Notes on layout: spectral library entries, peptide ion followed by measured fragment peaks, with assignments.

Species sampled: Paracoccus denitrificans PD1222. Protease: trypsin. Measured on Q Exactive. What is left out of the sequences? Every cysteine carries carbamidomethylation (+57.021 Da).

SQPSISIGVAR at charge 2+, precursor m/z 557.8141
- 84.045[7] imm(Q-NH3)
- 84.082[9]
- 86.097[31] imm(L/I)
- 88.040[6]
- 102.056[11]
- 105.066[71]
- 110.072[5]
- 120.081[11]
- 129.103[12]
- 130.050[11]
- 130.087[7]
- 136.076[11]
- 147.113[13]
- 157.061[4]
- 157.097[8]
- 159.077[4]
- 164.034[7]
- 167.082[7]
- 169.097[9]
- 175.072[25]
- 175.119[9] y1+
- 181.061[23]
- 185.056[15]
- 185.092[21]
- 187.072[26]
- 188.103[6] a2+
- 198.088[5] b2-H2O+
- 199.072[14] b2-NH3+
- 201.124[6]
- 203.067[17]
- 216.098[55] b2+
- 234.144[5]
- 242.077[27]
- 246.181[6]
- 247.108[10]
- 260.088[10]
- 268.166[7]
- 274.103[7]
- 280.166[8] int. PSI-H2O
- 298.176[5] int. PSI
- 300.155[9]
- 361.136[6]
- 371.119[7]
- 385.209[5] int. PSIS
- 389.131[16]
- 402.247[16] y4+
- 410.240[4]
- 414.271[25]
- 428.250[11]
- 450.270[27] y9++
- 481.278[7]
- 485.307[12]
- 499.289[8]
- 515.331[6] y5+
- 594.365[7]
- 602.363[31] y6+
- 612.371[9]
- 707.447[8]
- 708.441[5]
- 715.448[16] y7+
- 725.456[12]
- 802.478[19] y8+
- 899.531[100] y9+
- 911.519[4]
Match probability: 0.99

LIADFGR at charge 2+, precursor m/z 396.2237
- 56.051[1]
- 60.045[2]
- 66.581[10]
- 66.585[3]
- 70.066[11]
- 72.082[13]
- 84.082[8]
- 86.097[100] imm(L/I)
- 102.055[4]
- 104.054[2]
- 110.072[1]
- 112.087[2] imm(R-NH3)
- 120.081[22] imm(F)
- 129.103[8]
- 130.086[2]
- 131.082[1]
- 136.076[42]
- 136.086[2]
- 143.118[1]
- 147.113[8]
- 157.133[2]
- 158.093[1] y1-NH3+
- 173.129[6]
- 175.119[7] y1+
- 187.071[2] int. AD
- 187.144[1]
- 199.181[37] a2+
- 205.099[1] int. FG
- 210.110[37]
- 215.115[1] y2-NH3+
- 227.176[5] b2+
- 228.133[1]
- 283.145[7]
- 293.652[1]
- 294.181[8]
- 322.069[1]
- 334.142[2] int. ADF
- 362.182[3] y3-NH3+
- 379.208[22] y3+
- 474.301[2]
- 480.246[5]
- 494.236[5] y4+
- 565.274[33] y5+
- 565.361[1]
- 627.315[4]
- 678.357[4] y6+
Match probability: 0.98

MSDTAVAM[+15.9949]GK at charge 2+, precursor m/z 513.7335
- 72.082[3] imm(V)
- 74.061[11] imm(T)
- 84.045[2]
- 84.082[7] imm(K-NH3)
- 86.097[2]
- 88.040[1] imm(D)
- 104.053[100] imm(M)
- 110.072[2]
- 129.102[13] y1-H2O+
- 130.086[3] y1-NH3+
- 143.082[5]
- 145.097[1] int. TA-CO
- 146.064[16]
- 147.113[5] y1+
- 171.077[5]
- 173.092[4] int. TA
- 174.059[2]
- 175.119[6]
- 186.124[4] y2-H2O+
- 189.087[6] int. DT-CO
- 191.085[30] a2+
- 203.067[4] int. SD
- 204.135[24] y2+
- 207.080[7]
- 217.082[4] int. DT
- 219.080[19] b2+
- 229.130[2]
- 235.075[6]
- 270.109[2] int. DTA-H2O
- 286.104[5] int. SDT-H2O
- 287.171[5] y3-CH4SO+
- 288.119[4] int. DTA
- 288.203[2]
- 304.115[4] int. SDT
- 316.097[4] b3-H2O+
- 334.108[4] b3+
- 335.175[7]
- 346.146[1]
- 351.171[11] y3+
- 357.139[7]
- 358.210[9] y4-CH4SO+
- 375.153[4] int. SDTA
- 385.134[1]
- 406.213[9]
- 422.207[21] y4+
- 431.211[6]
- 457.278[6] y5-CH4SO+
- 458.224[4]
- 505.281[7]
- 521.275[17] y5+
- 528.318[7] y6-CH4SO+
- 576.317[5]
- 592.313[12] y6+
- 629.360[6] y7-CH4SO+
- 677.365[4]
- 693.363[9] y7+
- 744.388[8] y8-CH4SO+
- 792.396[2]
- 808.388[10] y8+
- 831.417[12] y9-CH4SO+
- 877.415[2] y9-H2O+
- 879.420[2]
- 889.414[2]
- 895.413[15] y9+
Match probability: 0.99

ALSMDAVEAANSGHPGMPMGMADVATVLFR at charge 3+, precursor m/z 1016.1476
- 219.080[11] int. SM
- 226.119[58]
- 227.176[11]
- 254.150[22] b3-H2O+
- 272.161[46] b3+
- 276.167[29]
- 296.198[12]
- 318.112[12] int. MDA
- 334.107[34] int. SMD
- 371.192[11] int. AVEA
- 405.145[22] int. SMDA
- 405.210[18]
- 422.240[15]
- 458.165[12]
- 467.200[10]
- 486.203[13]
- 518.233[12] b5+
- 518.296[16]
- 538.238[15]
- 557.239[12]
- 571.253[16] b6-H2O+
- 589.264[14] b6+
- 612.337[12]
- 631.380[14]
- 667.277[21]
- 704.860[10]
- 706.424[15] y6+
- 725.419[18]
- 766.347[10]
- 799.937[19]
- 805.494[31] y7+
- 846.918[19] y16++
- 874.479[29]
- 909.544[15]
- 912.498[14]
- 920.526[15] y8+
- 952.391[15]
- 987.473[12] y19++
- 991.557[18] y9+
- 1002.536[14]
- 1042.573[24]
- 1044.496[14] y20++
- 1065.632[12]
- 1080.018[25] y21++
- 1103.588[23]
- 1115.534[41] y22++
- 1171.053[11] y23-H2O++
- 1171.545[23] y23-NH3++
- 1179.647[18]
- 1180.057[66] y23++
- 1229.593[36] y24++
- 1231.637[23]
- 1265.114[24] y25++
- 1302.680[35]
- 1303.684[37]
- 1322.630[24] y26++
- 1388.142[11] y27++
- 1401.748[27]
- 1407.714[62] y13+
- 1431.659[12] y28++
- 1597.870[38]
- 1598.872[56]
- 1692.830[100] y16+
- 1823.993[17]
Match probability: 0.99

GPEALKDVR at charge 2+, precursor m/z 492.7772
- 70.066[22] imm(P)
- 72.082[11] imm(V)
- 84.045[10] imm(E-H2O)
- 84.082[11] imm(K-NH3)
- 86.097[32] imm(L/I)
- 87.080[7]
- 100.088[5]
- 101.072[10]
- 102.056[8] imm(E)
- 107.050[5]
- 110.072[8]
- 112.088[5] imm(R-NH3)
- 114.067[8]
- 116.082[6]
- 127.087[22] a2+
- 129.066[7]
- 129.103[12]
- 134.060[12]
- 136.076[100]
- 147.044[6]
- 147.113[9]
- 150.055[14]
- 152.071[12]
- 155.082[28] b2+
- 158.093[4] y1-NH3+
- 159.101[8]
- 168.066[22]
- 175.119[51] y1+
- 178.050[4]
- 181.061[4]
- 181.097[28]
- 187.072[8]
- 195.077[6]
- 201.124[50]
- 213.087[22]
- 229.119[6]
- 238.083[19]
- 258.109[7]
- 267.109[5]
- 274.188[78] y2+
- 275.103[7]
- 284.125[10] b3+
- 290.146[15]
- 292.129[16]
- 324.119[13]
- 355.161[6] b4+
- 385.693[4]
- 386.202[4]
- 389.214[4] y3+
- 403.231[19]
- 517.316[8]
- 532.271[5]
- 589.294[33]
- 603.259[8]
- 630.395[9] y5+
- 660.333[40]
- 692.323[5]
- 693.348[5]
- 701.428[11] y6+
- 711.367[17] b7+
- 754.345[6]
- 755.345[13]
- 771.358[9]
- 830.473[6] y7+
Match probability: 0.99

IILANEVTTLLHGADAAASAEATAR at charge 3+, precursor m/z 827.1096
- 173.092[3] int. AT
- 175.119[13] y1+
- 185.129[12] int. LA
- 199.181[100] a2+
- 200.103[3]
- 201.123[3] int. VT
- 227.176[84] b2+
- 244.094[3] int. NE
- 258.108[3] int. ADA
- 289.162[11]
- 298.213[6] int. ILA
- 299.171[5] int. LAN
- 315.131[5] int. ANE
- 340.260[22] b3+
- 343.161[5] int. NEV
- 368.194[3]
- 411.298[3] b4+
- 418.246[7] y4+
- 428.216[6] int. LANE
- 505.238[27]
- 527.282[3]
- 547.282[6] y5+
- 554.261[6]
- 618.323[29] y6+
- 649.339[14]
- 649.809[16] y14++
- 667.340[5]
- 705.354[13] y7+
- 717.388[7]
- 774.413[43]
- 776.393[14] y8+
- 813.415[7] y17++
- 845.448[38]
- 847.427[10] y9+
- 855.380[22]
- 863.941[25] y18++
- 906.952[5]
- 913.478[13] y19++
- 918.464[17] y10+
- 920.490[3]
- 926.424[3]
- 958.531[3]
- 959.568[8]
- 969.477[3] y20-NH3++
- 978.001[7] y20++
- 978.491[12]
- 1030.623[3]
- 1033.494[8] y11+
- 1035.016[23] y21++
- 1039.503[3]
- 1061.517[3]
- 1070.533[23] y22++
- 1073.558[7]
- 1118.564[3] y23-NH3++
- 1127.080[40] y23++
- 1131.664[5]
- 1151.575[3]
- 1161.553[46] y13+
- 1183.625[3] y24++
- 1202.609[11]
- 1298.609[33] y14+
- 1411.696[15] y15+
- 1625.835[3] y17+
- 1726.870[3] y18+
Match probability: 0.99